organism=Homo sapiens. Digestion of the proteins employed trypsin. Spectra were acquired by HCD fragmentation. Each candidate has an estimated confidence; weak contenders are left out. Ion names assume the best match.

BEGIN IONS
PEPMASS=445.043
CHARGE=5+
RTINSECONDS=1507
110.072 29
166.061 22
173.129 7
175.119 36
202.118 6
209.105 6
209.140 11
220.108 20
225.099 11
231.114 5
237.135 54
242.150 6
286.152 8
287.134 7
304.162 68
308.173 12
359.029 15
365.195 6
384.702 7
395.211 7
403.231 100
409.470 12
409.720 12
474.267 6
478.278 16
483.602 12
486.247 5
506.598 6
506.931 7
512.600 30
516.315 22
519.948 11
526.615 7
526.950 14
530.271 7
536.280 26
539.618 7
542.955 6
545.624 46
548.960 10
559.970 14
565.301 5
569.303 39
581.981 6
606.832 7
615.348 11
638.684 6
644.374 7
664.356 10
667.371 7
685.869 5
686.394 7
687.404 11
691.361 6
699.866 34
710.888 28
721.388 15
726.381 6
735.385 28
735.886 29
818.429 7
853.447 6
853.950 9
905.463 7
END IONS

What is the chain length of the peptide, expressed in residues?
Residue count: 21.

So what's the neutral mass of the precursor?
2220.179 Da, calculated as (m/z − 1.00728) × 5.

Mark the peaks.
{"175.119": "y1 +R", "304.162": "y2 +E", "403.231": "y3 +V", "202.118": "y3^2", "516.315": "y4 +L", "644.374": "y6 +GA", "667.371": "y12^2", "710.888": "y13^2 +S", "519.948": "y14^3 +H", "548.960": "y15^3 +S", "581.981": "y16^3 +V", "638.684": "y18^3 +GL", "237.135": "b2 +VH", "308.173": "b3 +A", "365.195": "b4 +G", "478.278": "b5 +L", "483.602": "b14^3", "526.615": "b15^3 +Q(+0.98)", "545.624": "b16^3 +G", "853.447": "b17^2 +A", "569.303": "b17^3", "286.152": "y2-H2O", "287.134": "y2-NH3", "209.140": "a2", "209.105": "int. HA", "225.099": "int. SH", "242.150": "int. AGL", "110.072": "imm. H", "853.950": "b17^2 isotope"}

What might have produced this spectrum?
VHAGLVSHSAVRPHQ(+0.98)GALVER
Confidence: 0.99
Next best: none